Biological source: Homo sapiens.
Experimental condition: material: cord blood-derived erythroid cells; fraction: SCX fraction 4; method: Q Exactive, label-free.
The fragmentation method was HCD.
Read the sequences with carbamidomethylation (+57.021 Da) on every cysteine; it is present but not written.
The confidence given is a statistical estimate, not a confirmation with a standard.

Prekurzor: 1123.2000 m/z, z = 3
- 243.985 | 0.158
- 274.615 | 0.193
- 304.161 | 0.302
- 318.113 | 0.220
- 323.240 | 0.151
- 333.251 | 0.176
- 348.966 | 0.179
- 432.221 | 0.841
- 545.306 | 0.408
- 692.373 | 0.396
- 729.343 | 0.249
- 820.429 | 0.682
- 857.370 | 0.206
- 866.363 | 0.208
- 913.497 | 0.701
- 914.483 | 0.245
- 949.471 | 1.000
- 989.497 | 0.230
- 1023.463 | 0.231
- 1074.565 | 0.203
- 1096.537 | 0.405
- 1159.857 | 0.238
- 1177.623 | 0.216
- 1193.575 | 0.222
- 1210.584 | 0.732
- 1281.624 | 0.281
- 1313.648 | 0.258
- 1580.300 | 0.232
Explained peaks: 949.471: y7; 432.221: y3; 1210.584: y9; 820.429: y6; 545.306: y4; 1096.537: y8; 692.373: y5; 304.161: y2; 1281.624: y10; 1193.575: y9-NH3; 318.113: int MDA
Best candidate: [Carbamyl]-LKFTLDCTHPVEDGIMDAANFEQFLQER (0.90)
Modified residues: carbamylation on the N-terminus; Chemical formula: C147H223N39O48S2; Mass error: +3.9 ppm; Protein's organism: Homo sapiens; Neutral mass: 3366.578 Da; Residues whose order the peaks leave open: L1-A18, E27-R28